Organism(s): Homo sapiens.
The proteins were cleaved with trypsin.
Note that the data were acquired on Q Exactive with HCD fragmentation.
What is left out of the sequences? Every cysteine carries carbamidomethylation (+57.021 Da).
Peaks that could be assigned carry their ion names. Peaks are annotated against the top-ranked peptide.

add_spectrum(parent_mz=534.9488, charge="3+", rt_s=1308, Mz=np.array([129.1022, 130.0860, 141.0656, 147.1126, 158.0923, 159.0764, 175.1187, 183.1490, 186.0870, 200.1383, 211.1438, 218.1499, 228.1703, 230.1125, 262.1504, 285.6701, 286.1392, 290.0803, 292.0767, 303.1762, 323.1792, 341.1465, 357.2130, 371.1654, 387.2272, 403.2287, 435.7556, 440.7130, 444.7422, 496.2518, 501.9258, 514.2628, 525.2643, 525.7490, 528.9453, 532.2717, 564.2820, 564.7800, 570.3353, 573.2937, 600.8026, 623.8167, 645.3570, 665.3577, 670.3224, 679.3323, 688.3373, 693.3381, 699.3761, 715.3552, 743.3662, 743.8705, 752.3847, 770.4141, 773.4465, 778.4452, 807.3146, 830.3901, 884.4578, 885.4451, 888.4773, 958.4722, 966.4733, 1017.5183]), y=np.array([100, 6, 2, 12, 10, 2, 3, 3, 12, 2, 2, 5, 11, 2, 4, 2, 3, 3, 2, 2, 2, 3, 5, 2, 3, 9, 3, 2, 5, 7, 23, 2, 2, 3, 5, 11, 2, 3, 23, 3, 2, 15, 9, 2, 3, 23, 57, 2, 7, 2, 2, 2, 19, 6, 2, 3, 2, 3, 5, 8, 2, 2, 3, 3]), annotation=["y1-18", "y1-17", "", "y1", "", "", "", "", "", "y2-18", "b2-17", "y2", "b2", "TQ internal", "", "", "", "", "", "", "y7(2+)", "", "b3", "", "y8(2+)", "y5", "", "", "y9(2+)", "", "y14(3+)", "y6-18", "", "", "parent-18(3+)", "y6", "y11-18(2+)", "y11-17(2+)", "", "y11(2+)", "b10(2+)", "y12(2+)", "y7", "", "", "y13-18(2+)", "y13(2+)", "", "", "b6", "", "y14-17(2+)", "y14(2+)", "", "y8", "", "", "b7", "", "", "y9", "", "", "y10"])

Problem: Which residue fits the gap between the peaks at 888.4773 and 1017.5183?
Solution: Measured gap 129.0410 versus residue mass 129.0426: a match to glutamate (E).

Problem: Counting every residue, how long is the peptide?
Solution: Length: 15 residues.

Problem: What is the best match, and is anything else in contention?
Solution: VKETQEDKLEGGAAK, secure, 99%
Probable second peptide in the scan: NANAEPAVQR, charge 2, m/z 535.27; its peaks: y1 175.1187, b2 186.0870, y2 303.1762, b4 371.1654, y5 570.3353, y6 699.3761, y7 770.4141, y8 884.4578